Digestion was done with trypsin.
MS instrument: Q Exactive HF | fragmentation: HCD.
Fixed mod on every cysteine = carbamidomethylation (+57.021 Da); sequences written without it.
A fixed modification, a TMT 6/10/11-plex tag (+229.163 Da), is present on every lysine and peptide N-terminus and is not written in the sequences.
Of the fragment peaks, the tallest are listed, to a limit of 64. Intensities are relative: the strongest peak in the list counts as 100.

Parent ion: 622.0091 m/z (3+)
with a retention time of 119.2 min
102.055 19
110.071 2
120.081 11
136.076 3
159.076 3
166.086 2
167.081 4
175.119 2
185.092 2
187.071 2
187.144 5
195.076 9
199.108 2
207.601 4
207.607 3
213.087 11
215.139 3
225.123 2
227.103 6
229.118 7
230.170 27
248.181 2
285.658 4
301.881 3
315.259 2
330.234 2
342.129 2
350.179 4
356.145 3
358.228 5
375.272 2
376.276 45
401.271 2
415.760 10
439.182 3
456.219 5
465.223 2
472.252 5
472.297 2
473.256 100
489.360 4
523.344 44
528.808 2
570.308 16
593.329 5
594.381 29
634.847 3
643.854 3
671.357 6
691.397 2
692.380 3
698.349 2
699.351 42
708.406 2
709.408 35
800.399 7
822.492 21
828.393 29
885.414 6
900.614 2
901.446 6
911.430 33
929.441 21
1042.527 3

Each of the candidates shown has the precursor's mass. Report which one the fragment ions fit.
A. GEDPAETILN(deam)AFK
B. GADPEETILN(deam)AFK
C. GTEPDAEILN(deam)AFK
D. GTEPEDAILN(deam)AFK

Choice B (GADPEETILN(deam)AFK).

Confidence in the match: 99%
Fragment matches: 473.256 b3 | 376.276 y1 | 523.344 y2 | 699.351 b5 | 709.408 y4 | 911.430 b7-H2O | 594.381 y3 | 828.393 b6 | 230.170 intact tag | 822.492 y5 | 929.441 b7 | 102.055 Imm-E | 570.308 b4 | 120.081 Imm-F | 213.087 internal-DP | 229.118 internal-LN(deam) | 800.399 a6 | 227.103 internal-PE | 901.446 a7 | 671.357 a5 | 358.228 b2 | 187.144 internal-TI-CO | 159.076 internal-AD-CO | 692.380 y4-NH3 | 215.139 internal-TI | 1042.527 b8 | 356.145 internal-PEE | 185.092 internal-DP-CO | 199.108 internal-PE-CO | 342.129 internal-DPE | 691.397 y4-H2O | 187.071 internal-AD | 330.234 a2